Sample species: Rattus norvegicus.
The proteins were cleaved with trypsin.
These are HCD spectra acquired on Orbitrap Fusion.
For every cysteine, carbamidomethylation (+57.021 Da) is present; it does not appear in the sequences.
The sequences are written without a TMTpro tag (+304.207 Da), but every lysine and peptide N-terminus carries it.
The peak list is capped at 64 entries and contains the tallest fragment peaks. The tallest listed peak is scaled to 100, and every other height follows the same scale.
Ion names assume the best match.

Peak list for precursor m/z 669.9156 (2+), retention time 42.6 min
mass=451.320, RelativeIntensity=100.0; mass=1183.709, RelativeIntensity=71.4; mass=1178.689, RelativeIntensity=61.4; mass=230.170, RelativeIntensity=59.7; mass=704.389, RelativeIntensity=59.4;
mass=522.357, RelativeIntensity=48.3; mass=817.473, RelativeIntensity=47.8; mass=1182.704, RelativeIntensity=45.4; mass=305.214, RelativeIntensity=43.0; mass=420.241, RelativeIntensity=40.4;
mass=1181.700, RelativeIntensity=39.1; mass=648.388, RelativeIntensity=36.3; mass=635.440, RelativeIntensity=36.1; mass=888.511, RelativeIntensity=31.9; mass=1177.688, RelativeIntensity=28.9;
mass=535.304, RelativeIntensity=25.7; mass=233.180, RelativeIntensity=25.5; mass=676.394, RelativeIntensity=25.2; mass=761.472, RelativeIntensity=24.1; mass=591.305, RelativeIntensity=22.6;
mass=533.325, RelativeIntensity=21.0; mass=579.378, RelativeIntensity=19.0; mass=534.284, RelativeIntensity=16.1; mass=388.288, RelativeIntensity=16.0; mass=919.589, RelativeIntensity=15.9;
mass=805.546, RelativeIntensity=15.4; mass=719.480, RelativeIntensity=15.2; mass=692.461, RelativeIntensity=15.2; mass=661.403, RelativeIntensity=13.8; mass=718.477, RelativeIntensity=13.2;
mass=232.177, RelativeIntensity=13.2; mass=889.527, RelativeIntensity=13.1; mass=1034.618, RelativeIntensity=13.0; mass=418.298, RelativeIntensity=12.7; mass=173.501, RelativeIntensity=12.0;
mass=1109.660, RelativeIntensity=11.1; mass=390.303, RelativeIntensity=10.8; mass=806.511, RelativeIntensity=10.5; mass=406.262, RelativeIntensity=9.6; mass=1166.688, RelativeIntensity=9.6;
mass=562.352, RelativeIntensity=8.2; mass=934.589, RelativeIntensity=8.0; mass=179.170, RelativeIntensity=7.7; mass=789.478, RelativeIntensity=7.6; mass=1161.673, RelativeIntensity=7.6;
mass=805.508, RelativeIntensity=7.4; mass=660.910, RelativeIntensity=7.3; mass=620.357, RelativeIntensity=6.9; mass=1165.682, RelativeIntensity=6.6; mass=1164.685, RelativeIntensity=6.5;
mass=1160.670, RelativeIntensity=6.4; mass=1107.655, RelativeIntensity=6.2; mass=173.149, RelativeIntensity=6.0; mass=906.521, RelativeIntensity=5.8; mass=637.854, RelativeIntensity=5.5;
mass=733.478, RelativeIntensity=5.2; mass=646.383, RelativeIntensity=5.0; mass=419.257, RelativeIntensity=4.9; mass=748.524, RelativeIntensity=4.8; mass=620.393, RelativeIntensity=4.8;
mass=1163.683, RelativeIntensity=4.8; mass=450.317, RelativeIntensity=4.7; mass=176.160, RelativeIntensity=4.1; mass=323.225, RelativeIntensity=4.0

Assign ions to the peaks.
451.320	y1 +K
522.357	y2 +A
635.440	y3 +L
748.524	y4 +L
805.546	y5 +G
919.589	y6 +N
420.241	b1 +D
534.284	b2 +N
591.305	b3 +G
704.389	b4 +L
817.473	b5 +L
888.511	b6 +A
676.394	a4
789.478	a5
660.910	prec-H2O++
661.403	prec-NH3++
305.214	intact tag

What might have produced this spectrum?
DNGLLAK, strong

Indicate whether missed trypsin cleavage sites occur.
Zero.

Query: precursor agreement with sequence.
With a calculated m/z of 669.9155, the error comes to +0.2 ppm.